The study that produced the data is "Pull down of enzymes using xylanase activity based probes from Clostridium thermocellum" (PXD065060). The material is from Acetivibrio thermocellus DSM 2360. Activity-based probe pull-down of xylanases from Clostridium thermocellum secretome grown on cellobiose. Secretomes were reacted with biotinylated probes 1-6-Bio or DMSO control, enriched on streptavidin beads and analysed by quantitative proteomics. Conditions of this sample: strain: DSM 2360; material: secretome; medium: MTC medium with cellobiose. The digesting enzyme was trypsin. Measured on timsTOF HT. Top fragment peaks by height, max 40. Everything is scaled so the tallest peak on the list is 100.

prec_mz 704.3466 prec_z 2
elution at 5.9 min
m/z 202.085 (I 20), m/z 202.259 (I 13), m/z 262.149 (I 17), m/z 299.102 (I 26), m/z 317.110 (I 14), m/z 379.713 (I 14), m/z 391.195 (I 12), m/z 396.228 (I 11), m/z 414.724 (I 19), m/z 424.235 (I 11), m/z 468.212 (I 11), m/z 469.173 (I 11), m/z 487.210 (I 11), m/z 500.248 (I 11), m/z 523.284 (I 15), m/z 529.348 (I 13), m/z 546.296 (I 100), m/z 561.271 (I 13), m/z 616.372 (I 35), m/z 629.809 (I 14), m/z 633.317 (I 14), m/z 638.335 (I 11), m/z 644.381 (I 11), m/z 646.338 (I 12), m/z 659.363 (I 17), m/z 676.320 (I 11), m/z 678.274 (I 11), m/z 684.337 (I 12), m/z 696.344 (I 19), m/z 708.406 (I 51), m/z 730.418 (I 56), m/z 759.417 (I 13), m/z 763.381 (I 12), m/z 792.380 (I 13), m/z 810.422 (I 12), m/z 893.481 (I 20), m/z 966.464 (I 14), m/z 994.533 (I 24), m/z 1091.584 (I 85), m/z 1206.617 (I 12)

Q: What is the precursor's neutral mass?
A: Multiplying (m/z − 1.00728) by 2 gives a neutral mass of 1406.679 Da.

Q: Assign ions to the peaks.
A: 529.348 = y4, 616.372 = y5 +S, 730.418 = y6 +N, 893.481 = y7 +Y, 994.533 = y8 +T, 1091.584 = y9 +P, 546.296 = y9^2, 1206.617 = y10 +D, 202.085 = b2 +NS, 317.110 = b3 +D, 678.274 = b6 +PTY, 299.102 = b3-18

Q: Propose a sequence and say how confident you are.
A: {"NSDPTYNSILQR": 0.99}

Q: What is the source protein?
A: Endo-1,4-beta-xylanase Z (xynZ, P10478), residues 540 to 551.